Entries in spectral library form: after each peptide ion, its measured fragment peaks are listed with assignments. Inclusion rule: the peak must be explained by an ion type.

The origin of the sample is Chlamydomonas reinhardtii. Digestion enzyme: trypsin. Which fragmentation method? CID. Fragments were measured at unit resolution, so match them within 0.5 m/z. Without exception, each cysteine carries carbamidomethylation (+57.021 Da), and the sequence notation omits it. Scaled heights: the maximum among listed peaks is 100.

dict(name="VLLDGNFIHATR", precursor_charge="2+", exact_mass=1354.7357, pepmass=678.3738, mz_values=[1181.60,1143.58,1030.51,916.52,915.46,744.42,669.58,597.45,572.33,484.36,458.39,347.29], intensity_values=[4,6,7,4,8,4,100,5,12,9,5,3], annotation=["b11","y10","y9","y8 M+1","y8","y6","precursor-H2O++","y5","y10++","y4","y8++","y3"])
Match probability: 99%

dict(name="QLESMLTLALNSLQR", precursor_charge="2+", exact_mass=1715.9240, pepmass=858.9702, mz_values=[1346.76,1214.69,1129.71,1128.70,1101.66,1100.67,1082.62,1016.67,1015.67,988.64,987.58,969.61,916.61,915.66,914.66,898.52,850.17,803.55,802.61,801.61,702.60,617.55,600.52,503.53], intensity_values=[12,12,13,33,10,21,19,20,61,11,26,23,18,12,40,25,28,12,23,100,12,62,10,28], annotation=["y12","b11","y10 M+1","y10","b10 M+1","b10","b10-H2O","y9 M+1","y9","b9 M+1","b9","b9-H2O","b8","y8 M+1","y8","b8-H2O","precursor-H2O++","b7","y7 M+1","y7","b6","y5","y5-NH3","y4"])
Match probability: 99%

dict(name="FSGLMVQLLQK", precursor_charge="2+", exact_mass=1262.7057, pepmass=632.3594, mz_values=[1118.58,1117.64,1030.56,1029.64,989.55,876.45,860.51,859.51,729.54,728.51,623.52,617.35,611.46,536.34,501.48,405.39,388.40], intensity_values=[15,25,13,29,27,17,38,100,22,79,58,28,20,27,33,20,18], annotation=["b10 M+1","b10","y9 M+1","y9","b9","b8","y7 M+1","y7","y6 M+1","y6","precursor-H2O++","b6-H2O","y5-H2O","b5","y4","b4","y3"])
Match probability: 99%

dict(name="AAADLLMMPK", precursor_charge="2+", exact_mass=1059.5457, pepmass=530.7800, mz_values=[919.44,918.46,847.43,818.37,817.35,732.40,687.35,686.39,620.38,619.35,555.30,521.94,507.26,506.32,495.30,459.75,442.30,376.30,375.30,244.19], intensity_values=[38,74,40,25,54,30,34,74,24,67,45,100,24,64,34,29,39,26,90,37], annotation=["y8 M+1","y8","y7","b8 M+1","b8","y6","b7 M+1","b7","y5 M+1","y5","b6","precursor-H2O++","y4 M+1","y4","y9++","y8++","b5","y3 M+1","y3","y2"])
Match probability: 99%